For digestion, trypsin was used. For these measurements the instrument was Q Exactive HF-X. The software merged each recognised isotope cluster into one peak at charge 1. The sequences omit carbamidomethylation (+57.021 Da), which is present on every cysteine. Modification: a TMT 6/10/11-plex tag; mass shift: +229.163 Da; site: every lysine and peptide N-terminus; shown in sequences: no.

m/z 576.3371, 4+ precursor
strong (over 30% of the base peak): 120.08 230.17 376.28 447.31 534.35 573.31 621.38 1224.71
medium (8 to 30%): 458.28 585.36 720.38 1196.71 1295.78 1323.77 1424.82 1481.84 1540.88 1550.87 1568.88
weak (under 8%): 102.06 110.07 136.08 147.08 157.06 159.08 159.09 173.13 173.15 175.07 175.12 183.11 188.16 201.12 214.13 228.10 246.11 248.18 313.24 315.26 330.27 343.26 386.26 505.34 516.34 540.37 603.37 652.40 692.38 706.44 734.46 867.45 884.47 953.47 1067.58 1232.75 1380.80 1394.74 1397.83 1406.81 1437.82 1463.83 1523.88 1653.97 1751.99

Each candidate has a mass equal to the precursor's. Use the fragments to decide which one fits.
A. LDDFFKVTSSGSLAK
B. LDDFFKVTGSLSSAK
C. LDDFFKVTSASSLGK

B, that is, LDDFFKVTGSLSSAK. Counting the matched b and y ions gives 10 for A, 15 for B and 9 for C.

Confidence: near certain, 99%
Annotated peaks: 120.08 -> imm F, 147.08 -> int. SS-CO, 157.06 -> int. SS-H2O, 159.08 -> int. TG, 173.13 -> int. VT-CO, 175.07 -> int. SS, 183.11 -> int. VT-H2O, 201.12 -> int. VT, 228.10 -> int. TGS-H2O, 230.17 -> cleaved tag, 246.11 -> int. TGS, 315.26 -> a1, 343.26 -> b1, 376.28 -> y1, 447.31 -> y2, 458.28 -> b2, 505.34 -> int. FK, 516.34 -> y3-H2O, 534.35 -> y3, 573.31 -> b3, 603.37 -> y4-H2O, 621.38 -> y4, 652.40 -> int. FFK, 692.38 -> a4, 720.38 -> b4, 734.46 -> y5, 867.45 -> b5, 1196.71 -> a6, 1224.71 -> b6, 1295.78 -> a7, 1323.77 -> b7, 1406.81 -> b8-H2O, 1424.82 -> b8, 1463.83 -> b9-H2O, 1481.84 -> b9, 1540.88 -> a10, 1550.87 -> b10-H2O, 1568.88 -> b10